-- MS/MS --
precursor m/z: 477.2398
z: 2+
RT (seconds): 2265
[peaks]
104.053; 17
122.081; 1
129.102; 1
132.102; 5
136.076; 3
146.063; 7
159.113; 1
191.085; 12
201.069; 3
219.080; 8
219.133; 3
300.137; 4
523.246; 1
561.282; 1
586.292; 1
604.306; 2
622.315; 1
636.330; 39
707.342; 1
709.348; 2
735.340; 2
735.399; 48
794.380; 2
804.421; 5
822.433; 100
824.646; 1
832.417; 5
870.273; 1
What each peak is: 132.10 y1, 219.13 y2, 636.33 y6, 735.40 y7, 822.43 y8, 219.08 b2, 561.28 b5, 735.34 b7, 804.42 y8-H2O, 201.07 b2-H2O, 300.14 b3-H2O, 191.09 a2, 104.05 immonium M
Sequence: MSVSRSSSL [99%]
Mods: none; Chemical formula: C37H68N12O15S; Monoisotopic mass: 952.4648 Da; Precursor mass error: +0.3 ppm; Intensity explained: 89%; Bond coverage: 6 of 8; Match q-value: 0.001; Observed mass: 952.465 Da; Order taken from the database: S4-R5

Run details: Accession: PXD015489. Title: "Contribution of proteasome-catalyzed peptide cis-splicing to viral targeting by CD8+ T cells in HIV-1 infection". The material is from Homo sapiens. Conditions of this sample: strain: CD4.221 HLA-C*03:03 transfectant; material: B cell line cells; treatment: HIV-1 NL4-3 infection; extract: HLA class I-bound peptides (W6/32 immunoprecipitation). Data were acquired on peptides that had not been treated with a protease. What were the spectra measured on? Orbitrap Fusion Lumos.